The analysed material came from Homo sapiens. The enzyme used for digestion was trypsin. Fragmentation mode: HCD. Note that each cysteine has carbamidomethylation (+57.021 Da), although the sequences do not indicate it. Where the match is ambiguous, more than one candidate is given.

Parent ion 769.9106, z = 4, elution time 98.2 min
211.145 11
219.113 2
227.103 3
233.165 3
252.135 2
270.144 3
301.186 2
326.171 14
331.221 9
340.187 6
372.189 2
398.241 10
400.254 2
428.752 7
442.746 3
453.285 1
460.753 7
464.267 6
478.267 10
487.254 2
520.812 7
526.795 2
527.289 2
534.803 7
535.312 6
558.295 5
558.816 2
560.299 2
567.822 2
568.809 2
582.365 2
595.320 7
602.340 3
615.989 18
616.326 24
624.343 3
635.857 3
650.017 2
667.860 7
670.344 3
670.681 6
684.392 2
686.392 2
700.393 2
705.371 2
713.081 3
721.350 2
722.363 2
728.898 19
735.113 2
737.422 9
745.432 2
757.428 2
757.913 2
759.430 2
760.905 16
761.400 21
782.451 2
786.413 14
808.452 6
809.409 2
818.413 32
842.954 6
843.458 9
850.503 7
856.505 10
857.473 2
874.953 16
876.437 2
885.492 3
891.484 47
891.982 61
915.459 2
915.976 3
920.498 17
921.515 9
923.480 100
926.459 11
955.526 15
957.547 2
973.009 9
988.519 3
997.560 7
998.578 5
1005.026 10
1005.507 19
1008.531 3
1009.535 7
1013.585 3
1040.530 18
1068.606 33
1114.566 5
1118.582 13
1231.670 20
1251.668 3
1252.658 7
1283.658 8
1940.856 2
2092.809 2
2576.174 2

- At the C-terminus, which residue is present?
  It is arginine (R).

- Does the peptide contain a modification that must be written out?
  Yes, it bears oxidation on M23.

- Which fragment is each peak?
  331.221: y2
920.498: y7
460.753: y7++
624.343: y10++
667.860: y11++
760.905: y12++
818.413: y13++
874.953: y14++
923.480: y15++
615.989: y15+++
670.344: y16+++
1040.530: y17++
1283.658: y21++
988.519: y25+++
211.145: b2
737.422: b7
850.503: b8
1068.606: b10
534.803: b10++
1231.670: b11
856.505: y7-CH4SO
428.752: y7-CH4SO++
635.857: y11-CH4SO++
728.898: y12-CH4SO++
786.413: y13-CH4SO++
809.409: y13-H2O++
842.954: y14-CH4SO++
891.484: y15-CH4SO++
1008.531: y17-CH4SO++
219.113: internal FA
227.103: internal PE
252.135: internal PTA-H2O
270.144: internal PTA
301.186: internal TAK
326.171: internal PLD
340.187: internal PEL
398.241: internal PTAK
487.254: internal PELF
558.295: internal PELFA
616.326: y15+++ isotope
670.681: y16+++ isotope
761.400: y12++ isotope
843.458: y14-CH4SO++ isotope
891.982: y15-CH4SO++ isotope

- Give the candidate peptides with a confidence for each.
  IPTAKPELFAYPLDWSIVDSILM[+15.9949]ERR
Assignment confidence: 0.99

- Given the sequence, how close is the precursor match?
  The computed m/z is 769.9099; the error is therefore +1.0 ppm.

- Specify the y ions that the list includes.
  y2, y7, y10, y11, y12, y13, y14, y15, y16, y17, y21 and y25.